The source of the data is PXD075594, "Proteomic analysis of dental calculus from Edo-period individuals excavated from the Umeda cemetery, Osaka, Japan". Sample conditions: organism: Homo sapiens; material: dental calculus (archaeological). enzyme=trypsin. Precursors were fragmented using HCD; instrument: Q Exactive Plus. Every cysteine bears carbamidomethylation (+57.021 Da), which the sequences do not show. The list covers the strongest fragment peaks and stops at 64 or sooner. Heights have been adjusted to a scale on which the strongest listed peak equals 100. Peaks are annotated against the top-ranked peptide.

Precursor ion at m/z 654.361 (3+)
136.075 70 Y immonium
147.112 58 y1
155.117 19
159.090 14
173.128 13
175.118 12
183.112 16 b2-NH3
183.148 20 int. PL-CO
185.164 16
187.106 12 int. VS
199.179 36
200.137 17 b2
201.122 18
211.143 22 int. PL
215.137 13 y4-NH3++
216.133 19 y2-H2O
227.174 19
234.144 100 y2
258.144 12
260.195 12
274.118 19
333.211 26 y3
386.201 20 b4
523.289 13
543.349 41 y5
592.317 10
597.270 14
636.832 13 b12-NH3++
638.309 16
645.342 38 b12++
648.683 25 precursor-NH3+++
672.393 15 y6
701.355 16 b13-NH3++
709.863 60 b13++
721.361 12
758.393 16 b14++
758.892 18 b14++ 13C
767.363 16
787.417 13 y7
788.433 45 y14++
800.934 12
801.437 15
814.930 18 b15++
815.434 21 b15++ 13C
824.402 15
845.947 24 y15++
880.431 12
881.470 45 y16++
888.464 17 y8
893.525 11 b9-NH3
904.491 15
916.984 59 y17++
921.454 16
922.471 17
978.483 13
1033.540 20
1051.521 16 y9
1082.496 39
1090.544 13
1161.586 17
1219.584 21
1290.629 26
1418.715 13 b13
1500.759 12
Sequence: KAADGRVLVYTDEPLVSK, firm
Modifications: none
Molecular formula: C87H145N23O28
Calculated mass: 1960.0629 Da
Matched intensity: 63%
Cleavages seen: 13 of 17
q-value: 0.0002
Measured neutral mass: 1960.061 Da
Order not fixed by the main ion series: G5-V9